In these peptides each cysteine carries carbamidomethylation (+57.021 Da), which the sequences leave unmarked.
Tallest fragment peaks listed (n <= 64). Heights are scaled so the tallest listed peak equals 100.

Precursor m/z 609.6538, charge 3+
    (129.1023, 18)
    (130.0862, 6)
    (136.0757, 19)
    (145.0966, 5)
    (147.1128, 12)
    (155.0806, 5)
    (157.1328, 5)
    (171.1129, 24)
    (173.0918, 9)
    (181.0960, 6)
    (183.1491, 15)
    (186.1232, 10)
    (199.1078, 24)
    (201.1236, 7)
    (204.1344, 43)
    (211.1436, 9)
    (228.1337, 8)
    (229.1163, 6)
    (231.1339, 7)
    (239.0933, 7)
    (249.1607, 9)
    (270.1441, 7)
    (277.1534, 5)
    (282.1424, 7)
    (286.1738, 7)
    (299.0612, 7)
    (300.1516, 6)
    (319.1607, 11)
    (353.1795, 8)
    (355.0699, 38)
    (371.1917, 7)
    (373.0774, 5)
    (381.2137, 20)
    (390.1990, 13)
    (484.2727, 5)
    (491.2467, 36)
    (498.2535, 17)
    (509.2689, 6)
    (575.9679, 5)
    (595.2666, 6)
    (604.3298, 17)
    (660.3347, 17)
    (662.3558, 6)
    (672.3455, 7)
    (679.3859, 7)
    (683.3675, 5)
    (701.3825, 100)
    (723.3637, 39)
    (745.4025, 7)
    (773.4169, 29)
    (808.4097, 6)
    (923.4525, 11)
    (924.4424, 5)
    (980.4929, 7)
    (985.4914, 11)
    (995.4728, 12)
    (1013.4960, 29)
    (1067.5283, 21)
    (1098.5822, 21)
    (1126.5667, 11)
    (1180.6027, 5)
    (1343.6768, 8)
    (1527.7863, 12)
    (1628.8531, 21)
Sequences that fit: no peptide assigned
Neutral mass: 1825.940 Da

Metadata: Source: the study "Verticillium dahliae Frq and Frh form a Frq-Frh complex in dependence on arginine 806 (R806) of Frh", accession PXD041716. The sample was taken from Verticillium dahliae JR2. Experimental condition: strain: JR2; material: mycelium; medium: simulated xylem medium; time: 2 days; extract: GFP pull-down eluate. Digest: trypsin. The measurements were made on Q Exactive HF. Charge deconvolution was applied to those fragments whose charge was readable.